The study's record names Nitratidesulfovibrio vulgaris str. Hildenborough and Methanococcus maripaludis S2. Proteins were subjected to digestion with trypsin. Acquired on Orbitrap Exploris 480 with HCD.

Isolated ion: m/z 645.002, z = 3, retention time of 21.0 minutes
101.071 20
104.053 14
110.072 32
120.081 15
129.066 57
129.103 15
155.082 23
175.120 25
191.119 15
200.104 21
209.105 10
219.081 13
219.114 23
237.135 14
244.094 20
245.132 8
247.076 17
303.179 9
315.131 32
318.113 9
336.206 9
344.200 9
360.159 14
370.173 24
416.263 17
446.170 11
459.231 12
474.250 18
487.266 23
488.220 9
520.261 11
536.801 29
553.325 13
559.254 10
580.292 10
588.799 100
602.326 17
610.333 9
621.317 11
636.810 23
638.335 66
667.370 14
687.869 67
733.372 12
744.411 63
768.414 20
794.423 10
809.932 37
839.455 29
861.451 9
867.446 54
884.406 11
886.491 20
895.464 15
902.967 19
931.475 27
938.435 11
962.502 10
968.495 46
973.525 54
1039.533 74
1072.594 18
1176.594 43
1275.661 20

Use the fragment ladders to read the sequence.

Since the precursor at m/z 645.002 has charge 3+, its neutral mass is 1931.984 Da.

y series read C-terminus first; origin at water plus a proton (19.018):
y1 175.120: +156.102 = R
y2 303.179: +128.059 = Q
y3 416.263: +113.084 = L/I
y4 553.325: +137.062 = H
y5 667.370: +114.045 = N
y6 768.414: +101.044 = T
y7 839.455: +71.041 = A
y8 968.495: +129.040 = E
y9 1039.533: +71.038 = A
y10 1176.594: +137.061 = H
y11 1275.661: +99.067 = V
Last y ion to MH+: 657.33 = an unresolved gap

b series from the N-terminal end, starting value H+ (1.007):
b ion 129.066: +128.059 = a gap that fits Q, or A + G (order open)
b ion 200.104: +71.038 = A
b ion 315.131: +115.027 = D
b ion 446.170: +131.039 = M
b ion 559.254: +113.084 = L/I

From b 559.254, y 1275.661 and the neutral mass: 99.08 = V

These singly charged ions give only part of the sequence: [gap 128.059]ADMLVVHAEATNHLQR. Each L may be isoleucine.

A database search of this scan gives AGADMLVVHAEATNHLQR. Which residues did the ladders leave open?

AG weighs 128.059, for the gap of 128.059.
Calculated mass 1931.964 Da; observed 1931.984 Da.

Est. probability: 99%
Assigned peaks: a2 (101.071); M immonium (104.053); H immonium (110.072); b2 (129.066); y1 (175.120); b3 (200.104); internal-HA (209.105); internal-DM-CO (219.081); internal-VH (237.135); internal-GAD (244.094); internal-ML (245.132); internal-DM (247.076); y2 (303.179); b4 (315.131); internal-ADM (318.113); internal-VVH (336.206); internal-MLV (344.200); internal-DML (360.159); y3 (416.263); b5 (446.170); internal-DMLV (459.231); y4 (553.325); b6 (559.254); y10-NH3++ (580.292); y10++ (588.799); y17+++ (621.317); y11++ (638.335); y5 (667.370); y12++ (687.869); y13++ (744.411); y6 (768.414); y14++ (809.932); y7 (839.455); y15++ (867.446); y16++ (902.967); y17++ (931.475); y8 (968.495); y9 (1039.533); y10 (1176.594); y11 (1275.661)